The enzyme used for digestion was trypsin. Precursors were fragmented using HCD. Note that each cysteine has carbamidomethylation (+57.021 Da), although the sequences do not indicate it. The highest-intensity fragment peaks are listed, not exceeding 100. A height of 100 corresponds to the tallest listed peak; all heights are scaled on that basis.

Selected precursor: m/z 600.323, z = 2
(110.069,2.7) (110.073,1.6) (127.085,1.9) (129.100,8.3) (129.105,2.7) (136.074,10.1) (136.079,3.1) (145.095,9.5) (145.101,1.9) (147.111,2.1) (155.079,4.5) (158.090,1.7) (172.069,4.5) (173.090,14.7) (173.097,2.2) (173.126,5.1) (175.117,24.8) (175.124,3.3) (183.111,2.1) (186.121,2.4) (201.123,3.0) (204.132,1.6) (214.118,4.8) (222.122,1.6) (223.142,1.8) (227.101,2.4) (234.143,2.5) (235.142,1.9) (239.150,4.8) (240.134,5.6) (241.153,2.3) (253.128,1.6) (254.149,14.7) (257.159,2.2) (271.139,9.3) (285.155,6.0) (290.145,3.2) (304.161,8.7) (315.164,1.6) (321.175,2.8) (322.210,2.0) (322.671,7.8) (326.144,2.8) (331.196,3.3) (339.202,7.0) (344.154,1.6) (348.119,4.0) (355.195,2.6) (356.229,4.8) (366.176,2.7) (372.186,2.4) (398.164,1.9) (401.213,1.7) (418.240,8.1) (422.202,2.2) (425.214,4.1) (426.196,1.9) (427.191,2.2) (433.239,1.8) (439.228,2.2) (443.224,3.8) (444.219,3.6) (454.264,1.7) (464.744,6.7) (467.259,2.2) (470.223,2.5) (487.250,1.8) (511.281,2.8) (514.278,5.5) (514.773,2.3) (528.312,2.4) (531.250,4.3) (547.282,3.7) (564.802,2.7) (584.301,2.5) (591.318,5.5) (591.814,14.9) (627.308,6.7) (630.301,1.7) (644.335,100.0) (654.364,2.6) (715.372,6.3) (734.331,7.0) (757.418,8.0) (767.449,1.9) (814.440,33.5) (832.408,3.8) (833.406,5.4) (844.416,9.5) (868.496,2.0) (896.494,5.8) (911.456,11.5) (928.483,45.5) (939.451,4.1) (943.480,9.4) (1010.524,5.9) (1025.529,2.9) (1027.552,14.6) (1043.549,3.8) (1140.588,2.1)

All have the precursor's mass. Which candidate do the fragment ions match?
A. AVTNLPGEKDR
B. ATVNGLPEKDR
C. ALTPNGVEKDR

B, that is, ATVNGLPEKDR. Tally of matched b and y ions: 9 for A, 16 for B and 6 for C.

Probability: 0.99
Ions assigned: a2 145.095, b2-H2O 155.079, y1-NH3 158.090, internal-NG 172.069, b2 173.090, internal-TV-CO 173.126, y1 175.117, internal-TV-H2O 183.111, internal-VN-CO 186.121, internal-TV 201.123, internal-VN 214.118, internal-PE 227.101, b3-H2O 254.149, internal-VNG 271.139, internal-NGL 285.155, y2 290.145, internal-TVN 315.164, y5(2+) 322.671, internal-PEK 355.195, internal-TVNG 372.186, y3-NH3 401.213, y3 418.240, b5-H2O 425.214, b5-NH3 426.196, b5 443.224, y8(2+) 464.744, internal-PEKD 470.223, y9(2+) 514.278, y4 547.282, y10(2+) 564.802, precursor-H2O(2+) 591.318, precursor-NH3(2+) 591.814, y5-NH3 627.308, y5 644.335, y6 757.418, y7 814.440, y8-NH3 911.456, y8 928.483, y9-NH3 1010.524, b10 1025.529, y9 1027.552